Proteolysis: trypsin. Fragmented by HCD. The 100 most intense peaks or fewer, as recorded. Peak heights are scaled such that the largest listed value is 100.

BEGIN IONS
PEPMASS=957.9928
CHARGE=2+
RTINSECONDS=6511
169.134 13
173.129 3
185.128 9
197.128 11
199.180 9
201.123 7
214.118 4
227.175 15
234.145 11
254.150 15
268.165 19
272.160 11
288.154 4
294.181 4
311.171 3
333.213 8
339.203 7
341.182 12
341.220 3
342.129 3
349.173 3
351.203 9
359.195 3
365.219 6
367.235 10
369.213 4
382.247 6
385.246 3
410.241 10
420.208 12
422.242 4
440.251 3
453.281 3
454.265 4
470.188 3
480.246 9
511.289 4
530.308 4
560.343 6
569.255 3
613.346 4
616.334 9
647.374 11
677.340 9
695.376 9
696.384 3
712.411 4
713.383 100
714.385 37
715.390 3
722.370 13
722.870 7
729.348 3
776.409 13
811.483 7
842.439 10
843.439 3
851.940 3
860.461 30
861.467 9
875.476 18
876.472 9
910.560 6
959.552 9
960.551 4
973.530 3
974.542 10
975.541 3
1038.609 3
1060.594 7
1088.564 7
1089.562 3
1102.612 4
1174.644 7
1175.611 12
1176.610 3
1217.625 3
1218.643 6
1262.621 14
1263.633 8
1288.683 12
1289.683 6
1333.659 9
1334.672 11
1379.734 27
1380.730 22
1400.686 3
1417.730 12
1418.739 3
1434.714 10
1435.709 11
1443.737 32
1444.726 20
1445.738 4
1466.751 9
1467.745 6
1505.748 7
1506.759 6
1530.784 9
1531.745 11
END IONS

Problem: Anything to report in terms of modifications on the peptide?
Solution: The answer is no.

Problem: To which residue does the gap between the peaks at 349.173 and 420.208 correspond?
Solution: The gap equals 71.035 and corresponds to alanine (A), which has a residue mass of 71.037.

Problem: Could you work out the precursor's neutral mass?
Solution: 1913.971 Da, found by subtracting 1.00728 from the m/z and multiplying the difference by 2.

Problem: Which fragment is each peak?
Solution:
214.12,b3
234.15,y2
254.15,int VAT-H2O
268.17,int APV
272.16,int VAT
294.18,int PPV
311.17,b4
339.20,int AAPV
349.17,y3
365.22,int PPVA
369.21,int PVAT
382.25,a5
410.24,b5
420.21,y4
440.25,int PVATA
480.25,int PPVAD
616.33,y6
695.38,y7-H2O
696.38,y7-H2O 13C
713.38,y7
714.39,y7 13C
715.39,y7 13C2
722.37,b9-H2O
842.44,y8-H2O
843.44,y8-H2O 13C
860.46,y8
861.47,y8 13C
973.53,y9
1088.56,y10
1089.56,y10 13C
1175.61,y11
1176.61,y11 13C
1262.62,y12
1263.63,y12 13C
1333.66,y13
1334.67,y13 13C
1434.71,y14
1435.71,y14 13C
1505.75,y15
1506.76,y15 13C

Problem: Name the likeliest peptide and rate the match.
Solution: AAAPVATASSDIFPPVADSK [99%]
Looks chimeric with: ILASLENNTVNVSGGISVK (2+), giving b2 227.18, y3 333.21, b4 385.25, y6 560.34, y7 647.37, y10 959.55, y11 1060.59, y12 1174.64, y13 1288.68, y14 1417.73